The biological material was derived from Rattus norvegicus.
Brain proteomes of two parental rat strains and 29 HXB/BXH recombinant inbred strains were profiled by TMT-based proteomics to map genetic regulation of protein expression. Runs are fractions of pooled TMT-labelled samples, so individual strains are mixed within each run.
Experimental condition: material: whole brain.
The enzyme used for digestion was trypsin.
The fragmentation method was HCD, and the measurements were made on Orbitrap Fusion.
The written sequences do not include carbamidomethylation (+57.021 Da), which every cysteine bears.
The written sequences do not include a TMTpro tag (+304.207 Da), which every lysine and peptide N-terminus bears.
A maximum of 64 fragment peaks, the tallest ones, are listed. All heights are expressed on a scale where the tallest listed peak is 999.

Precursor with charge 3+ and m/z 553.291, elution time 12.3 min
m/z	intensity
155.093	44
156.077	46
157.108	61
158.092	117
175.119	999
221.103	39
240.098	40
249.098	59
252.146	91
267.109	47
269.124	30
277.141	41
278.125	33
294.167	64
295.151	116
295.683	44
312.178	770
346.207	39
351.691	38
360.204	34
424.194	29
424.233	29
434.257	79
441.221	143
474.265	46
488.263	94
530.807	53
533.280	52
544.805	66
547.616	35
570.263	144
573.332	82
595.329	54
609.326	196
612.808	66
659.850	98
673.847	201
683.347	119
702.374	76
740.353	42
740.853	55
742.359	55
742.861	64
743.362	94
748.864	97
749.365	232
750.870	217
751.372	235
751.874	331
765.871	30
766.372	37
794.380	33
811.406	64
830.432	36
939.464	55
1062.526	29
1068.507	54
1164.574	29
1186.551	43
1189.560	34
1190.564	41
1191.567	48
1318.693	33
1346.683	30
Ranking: {"EREQQIEEHR": "99%"}
Mods: only the fixed ones
Theoretical neutral mass: 1656.8504 Da
Intensity explained: 62%
Bonds covered: 9 of 9
Protein match: Drebrin (Dbn1, Q07266)
Protein's organism: Rattus norvegicus
Precursor neutral mass: 1656.851 Da
Order not shown by the fragments: none
Explained peaks: [(157.108, "y_1-H2O"), (158.092, "y_1-NH3"), (175.119, "y_1"), (249.098, "int(EH-H2O)"), (267.109, "int(EH)"), (294.167, "y_2-H2O"), (295.151, "y_2-NH3"), (295.683, "b_2^2+"), (312.178, "y_2"), (351.691, "b_3-NH3^2+"), (360.204, "b_3^2+"), (424.194, "y_3-NH3"), (424.233, "b_4^2+"), (434.257, "b_1"), (441.221, "y_3"), (488.263, "b_5^2+"), (544.805, "b_6^2+"), (547.616, "p-NH3^3+"), (570.263, "y_4"), (573.332, "b_2-NH3"), (609.326, "b_7^2+"), (612.808, "y_9^2+"), (673.847, "b_8^2+"), (683.347, "y_5"), (702.374, "b_3-NH3"), (794.380, "y_6-NH3"), (811.406, "y_6"), (830.432, "b_4-NH3"), (939.464, "y_7"), (1068.507, "y_8"), (1318.693, "a_8"), (1346.683, "b_8")]